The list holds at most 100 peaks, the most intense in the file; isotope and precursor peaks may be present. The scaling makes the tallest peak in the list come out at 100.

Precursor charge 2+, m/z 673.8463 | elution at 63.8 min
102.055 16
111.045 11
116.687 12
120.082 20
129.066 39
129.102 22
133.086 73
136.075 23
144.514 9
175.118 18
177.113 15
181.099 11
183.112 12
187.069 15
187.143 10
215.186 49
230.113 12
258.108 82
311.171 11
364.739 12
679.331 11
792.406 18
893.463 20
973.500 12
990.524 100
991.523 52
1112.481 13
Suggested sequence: AGEVPTLGNWFR (confidence 99%)
PTMs: none
Formula: C62H91N17O17
Monoisotopic mass: 1345.6779 Da
Precursor error: +0.1 ppm
Share of listed intensity explained: 57%
Bond coverage: 7 of 11
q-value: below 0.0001
Measured neutral mass: 1345.678 Da
Identified fragments:
175.118	y1
679.331	y5
792.406	y6
893.463	y7
990.524	y8
129.066	b2
258.108	b3
973.500	y8-NH3
230.113	a3
102.055	imm. E
120.082	imm. F
991.523	y8 isotope

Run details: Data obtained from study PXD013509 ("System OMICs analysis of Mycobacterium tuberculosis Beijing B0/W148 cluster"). The material is from Mycobacterium tuberculosis. Sample conditions: material: cells; medium: Middlebrook 7H9 with OADC; extract: whole-cell lysate, in-gel trypsin digest. The protein sample was treated with trypsin for digestion. Acquired on Q Exactive.